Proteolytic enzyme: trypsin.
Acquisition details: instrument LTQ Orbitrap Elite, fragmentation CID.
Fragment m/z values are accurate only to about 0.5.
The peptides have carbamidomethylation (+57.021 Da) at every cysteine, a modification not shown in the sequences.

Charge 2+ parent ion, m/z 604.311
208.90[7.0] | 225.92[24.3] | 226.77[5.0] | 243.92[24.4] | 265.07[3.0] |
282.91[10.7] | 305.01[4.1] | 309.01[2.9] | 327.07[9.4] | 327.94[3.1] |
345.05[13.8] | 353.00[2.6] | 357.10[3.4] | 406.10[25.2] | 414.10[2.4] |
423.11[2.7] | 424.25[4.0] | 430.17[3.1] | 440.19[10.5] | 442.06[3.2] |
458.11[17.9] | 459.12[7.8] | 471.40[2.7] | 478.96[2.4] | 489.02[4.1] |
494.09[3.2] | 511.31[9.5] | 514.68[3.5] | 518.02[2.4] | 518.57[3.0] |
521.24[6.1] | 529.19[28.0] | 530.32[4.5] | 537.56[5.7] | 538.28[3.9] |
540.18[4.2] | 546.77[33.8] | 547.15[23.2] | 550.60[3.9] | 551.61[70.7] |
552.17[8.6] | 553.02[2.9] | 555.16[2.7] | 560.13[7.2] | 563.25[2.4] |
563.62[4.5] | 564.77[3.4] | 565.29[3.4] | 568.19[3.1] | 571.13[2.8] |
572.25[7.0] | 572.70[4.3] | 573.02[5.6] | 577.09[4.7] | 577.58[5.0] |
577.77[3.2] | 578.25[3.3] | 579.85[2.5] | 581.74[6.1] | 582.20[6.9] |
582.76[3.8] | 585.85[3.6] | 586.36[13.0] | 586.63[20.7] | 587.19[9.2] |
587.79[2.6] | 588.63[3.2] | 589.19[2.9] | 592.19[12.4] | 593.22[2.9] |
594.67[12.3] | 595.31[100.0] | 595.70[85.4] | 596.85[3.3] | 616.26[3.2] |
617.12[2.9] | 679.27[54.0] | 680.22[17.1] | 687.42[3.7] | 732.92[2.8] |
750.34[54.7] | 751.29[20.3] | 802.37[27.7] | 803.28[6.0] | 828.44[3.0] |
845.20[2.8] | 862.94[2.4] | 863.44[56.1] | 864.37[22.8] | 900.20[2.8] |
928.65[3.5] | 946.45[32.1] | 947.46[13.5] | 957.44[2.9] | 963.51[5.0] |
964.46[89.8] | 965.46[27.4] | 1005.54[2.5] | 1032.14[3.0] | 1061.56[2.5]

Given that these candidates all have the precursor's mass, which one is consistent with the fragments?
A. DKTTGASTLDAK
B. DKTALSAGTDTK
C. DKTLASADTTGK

It's C: DKTLASADTTGK. Match counts for b and y ions: 8 for A, 15 for B and 18 for C.

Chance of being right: 99%
Fragment ions:
mz,ion
225.92,b2-H2O
243.92,b2
305.01,y3
327.07,b3-H2O
345.05,b3
406.10,y4
430.17,a4
440.19,b4-H2O
458.11,b4
511.31,b5-H2O
521.24,y5
529.19,b5
530.32,b5 iso1
546.77,y11^2+
592.19,y6
593.22,y6 iso1
595.31,p-H2O^2+
616.26,b6
679.27,y7
680.22,y7 iso1
687.42,b7
750.34,y8
751.29,y8 iso1
802.37,b8
803.28,b8 iso1
863.44,y9
864.37,y9 iso1
964.46,y10
965.46,y10 iso1
1061.56,b11